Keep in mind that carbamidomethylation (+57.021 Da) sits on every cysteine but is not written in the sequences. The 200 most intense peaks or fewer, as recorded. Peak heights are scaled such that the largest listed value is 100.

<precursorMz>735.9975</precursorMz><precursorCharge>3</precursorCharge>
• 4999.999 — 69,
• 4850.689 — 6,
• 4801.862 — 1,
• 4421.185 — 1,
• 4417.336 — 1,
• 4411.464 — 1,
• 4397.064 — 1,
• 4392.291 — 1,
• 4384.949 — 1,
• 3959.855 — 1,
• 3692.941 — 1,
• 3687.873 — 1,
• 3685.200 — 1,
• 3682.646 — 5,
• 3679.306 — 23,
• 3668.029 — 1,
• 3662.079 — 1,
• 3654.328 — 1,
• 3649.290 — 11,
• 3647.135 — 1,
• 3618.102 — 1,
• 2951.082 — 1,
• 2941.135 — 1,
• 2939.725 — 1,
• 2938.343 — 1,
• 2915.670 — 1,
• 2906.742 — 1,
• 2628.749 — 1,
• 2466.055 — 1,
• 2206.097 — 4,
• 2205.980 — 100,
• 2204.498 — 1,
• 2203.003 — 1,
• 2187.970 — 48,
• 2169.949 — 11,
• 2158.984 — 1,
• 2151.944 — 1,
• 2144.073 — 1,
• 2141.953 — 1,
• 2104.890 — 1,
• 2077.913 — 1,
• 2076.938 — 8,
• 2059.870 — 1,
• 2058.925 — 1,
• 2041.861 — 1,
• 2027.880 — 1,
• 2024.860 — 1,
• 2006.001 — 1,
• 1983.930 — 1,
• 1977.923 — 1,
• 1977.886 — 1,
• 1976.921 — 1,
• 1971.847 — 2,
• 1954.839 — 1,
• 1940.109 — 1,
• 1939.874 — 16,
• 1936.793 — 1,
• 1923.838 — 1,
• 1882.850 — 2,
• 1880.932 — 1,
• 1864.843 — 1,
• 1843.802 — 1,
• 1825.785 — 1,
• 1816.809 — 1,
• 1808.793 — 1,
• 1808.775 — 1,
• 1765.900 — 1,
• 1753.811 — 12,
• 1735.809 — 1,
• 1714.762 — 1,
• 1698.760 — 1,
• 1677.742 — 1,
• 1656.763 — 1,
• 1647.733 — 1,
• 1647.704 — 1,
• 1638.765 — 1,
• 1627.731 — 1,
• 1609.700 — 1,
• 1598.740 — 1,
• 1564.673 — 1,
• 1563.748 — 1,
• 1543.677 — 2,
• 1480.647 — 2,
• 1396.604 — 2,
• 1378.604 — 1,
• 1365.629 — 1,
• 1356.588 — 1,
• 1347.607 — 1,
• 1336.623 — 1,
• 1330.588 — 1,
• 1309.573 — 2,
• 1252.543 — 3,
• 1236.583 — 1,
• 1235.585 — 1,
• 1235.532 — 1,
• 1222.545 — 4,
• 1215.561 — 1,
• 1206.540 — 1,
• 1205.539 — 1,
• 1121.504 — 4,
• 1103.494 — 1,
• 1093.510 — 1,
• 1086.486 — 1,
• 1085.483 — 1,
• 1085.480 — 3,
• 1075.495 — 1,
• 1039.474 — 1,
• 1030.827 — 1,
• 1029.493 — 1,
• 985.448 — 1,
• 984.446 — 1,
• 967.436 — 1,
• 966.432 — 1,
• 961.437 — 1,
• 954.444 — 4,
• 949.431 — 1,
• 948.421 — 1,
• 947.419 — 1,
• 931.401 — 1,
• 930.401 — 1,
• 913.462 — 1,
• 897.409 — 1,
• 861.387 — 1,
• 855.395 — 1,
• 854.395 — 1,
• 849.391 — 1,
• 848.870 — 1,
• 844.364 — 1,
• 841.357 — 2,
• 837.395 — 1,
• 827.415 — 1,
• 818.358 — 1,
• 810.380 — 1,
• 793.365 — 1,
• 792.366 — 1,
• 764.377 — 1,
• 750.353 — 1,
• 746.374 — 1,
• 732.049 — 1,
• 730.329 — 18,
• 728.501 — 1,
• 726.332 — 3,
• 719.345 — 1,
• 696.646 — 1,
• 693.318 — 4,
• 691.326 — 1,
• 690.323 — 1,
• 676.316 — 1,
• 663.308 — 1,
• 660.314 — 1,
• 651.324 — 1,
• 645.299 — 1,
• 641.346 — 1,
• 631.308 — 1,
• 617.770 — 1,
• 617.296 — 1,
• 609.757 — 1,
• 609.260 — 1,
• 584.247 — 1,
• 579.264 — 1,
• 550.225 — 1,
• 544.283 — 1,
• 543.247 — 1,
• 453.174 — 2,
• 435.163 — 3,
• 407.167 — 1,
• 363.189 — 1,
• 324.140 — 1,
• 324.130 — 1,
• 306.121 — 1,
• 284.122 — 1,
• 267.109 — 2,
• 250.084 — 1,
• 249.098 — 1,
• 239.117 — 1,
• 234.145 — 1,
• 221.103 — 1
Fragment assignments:
234.15,y2
363.19,y3
579.26,y5
726.33,y6
841.36,y7
954.44,y8
1085.48,y9
543.25,y9++
1222.55,y10
1309.57,y11
1396.60,y12
1543.68,y13
1656.76,y14
1753.81,y15
1882.85,y16
1939.87,y17
2076.94,y18
267.11,b2
324.13,b3
453.17,b4
550.23,b5
663.31,b6
810.38,b7
897.41,b8
984.45,b9
1121.50,b10
1252.54,b11
1365.63,b12
1480.65,b13
1627.73,b14
1714.76,b15
1843.80,b16
2059.87,b18
1378.60,y12-H2O
1638.77,y14-H2O
1735.81,y15-H2O
1864.84,y16-H2O
961.44,y17-H2O++
2058.93,y18-H2O
249.10,b2-H2O
306.12,b3-H2O
435.16,b4-H2O
645.30,b6-H2O
792.37,b7-H2O
966.43,b9-H2O
1103.49,b10-H2O
617.77,b11-H2O++
1347.61,b12-H2O
1609.70,b14-H2O
848.87,b15-H2O++
1825.79,b16-H2O
1954.84,b17-H2O
2041.86,b18-H2O
239.12,a2
1093.51,a10
730.33,parent-NH3+++
2205.98,parent
284.12,GEP internal
793.37,b7-H2O isotope
1086.49,y9 isotope
Assignment: EHGEPLFSSHMLDFSEESK
Assignment confidence: near certain, 99%
Theoretical neutral mass: 2204.9684 Da | Error: +1.0 ppm | Explained intensity: 50% | Bond coverage: 18 of 18 | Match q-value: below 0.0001 | Source protein: fructose-bisphosphate aldolase (JYZ213_LOCUS1764, A0A813NLH1) | Residues: 131-149 | Precursor neutral mass: 2204.971 Da

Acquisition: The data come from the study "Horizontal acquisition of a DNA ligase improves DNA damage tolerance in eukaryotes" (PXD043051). Biological source: Adineta vaga. Sample conditions: material: whole animal soluble protein extract. Protease for the digest: trypsin. Spectrometer: timsTOF Pro.